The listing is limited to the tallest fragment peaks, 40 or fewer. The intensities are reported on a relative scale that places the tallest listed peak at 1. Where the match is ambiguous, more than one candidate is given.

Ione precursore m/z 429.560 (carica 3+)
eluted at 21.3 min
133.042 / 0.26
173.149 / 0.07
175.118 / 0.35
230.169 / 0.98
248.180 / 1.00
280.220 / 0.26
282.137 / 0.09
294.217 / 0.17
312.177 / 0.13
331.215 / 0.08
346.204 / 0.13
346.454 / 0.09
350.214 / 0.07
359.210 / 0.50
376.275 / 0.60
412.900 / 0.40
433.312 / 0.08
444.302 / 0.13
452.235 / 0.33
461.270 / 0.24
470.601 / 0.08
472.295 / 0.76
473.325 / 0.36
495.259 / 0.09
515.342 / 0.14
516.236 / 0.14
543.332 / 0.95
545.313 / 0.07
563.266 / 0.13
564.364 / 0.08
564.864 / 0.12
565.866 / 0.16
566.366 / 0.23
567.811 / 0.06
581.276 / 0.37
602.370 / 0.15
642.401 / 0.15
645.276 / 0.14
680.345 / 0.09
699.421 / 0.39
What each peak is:
  230.17 intact tag
  543.33 b3
  472.30 b2
  359.21 b1
  581.28 y5-CH4SO
  175.12 y1
  452.24 y4-CH4SO
  642.40 b4
  515.34 a3
  645.28 y5
  516.24 y4
  312.18 y2
  444.30 a2
  680.35 y6-CH4SO
  331.22 a1
Suggested sequence: [+229.1629]-ELAVEGM[+15.9949]HR
Match confidence: very high
Runners-up: -
Chemical formula: C51[13C]4H92N15[15N]O17S
Matched intensity: 49%
Backbone bonds with an ion: 7 of 8
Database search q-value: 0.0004
Measured neutral mass: 1285.658 Da

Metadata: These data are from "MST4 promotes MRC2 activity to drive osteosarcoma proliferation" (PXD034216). Sample species: Homo sapiens. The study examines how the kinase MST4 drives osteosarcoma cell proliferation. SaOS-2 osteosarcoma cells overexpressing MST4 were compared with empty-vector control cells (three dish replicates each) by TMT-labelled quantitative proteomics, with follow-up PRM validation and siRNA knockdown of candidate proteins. Conditions of this sample: strain: SaOS-2; material: osteosarcoma cells; tmt mix: MST4 overexpression and empty vector control, three replicates each. Digestion was done with trypsin. Peptides were fragmented with HCD and the spectra were recorded on Orbitrap Fusion.